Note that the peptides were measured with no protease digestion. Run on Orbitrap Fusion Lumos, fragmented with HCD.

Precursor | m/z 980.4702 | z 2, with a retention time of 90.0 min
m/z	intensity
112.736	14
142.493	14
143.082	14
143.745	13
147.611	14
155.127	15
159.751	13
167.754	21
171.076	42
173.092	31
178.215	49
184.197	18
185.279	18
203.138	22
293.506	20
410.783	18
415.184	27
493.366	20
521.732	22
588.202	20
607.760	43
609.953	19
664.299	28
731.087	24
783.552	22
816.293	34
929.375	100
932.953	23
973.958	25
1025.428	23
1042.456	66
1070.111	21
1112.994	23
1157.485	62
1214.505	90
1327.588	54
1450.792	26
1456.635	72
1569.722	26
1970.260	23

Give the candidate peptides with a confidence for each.
HDYDGNNLLDGLELSTAI - almost certain, 99%

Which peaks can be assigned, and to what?
173.092: internal TA; 203.138: y2; 415.184: internal DGLE; 521.732: b9^2+; 588.202: b5; 607.760: b11^2+; 664.299: b12^2+; 816.293: b7; 929.375: b8; 1025.428: b9-17; 1042.456: b9; 1157.485: b10; 1214.505: b11; 1327.588: b12; 1456.635: b13; 1569.722: b14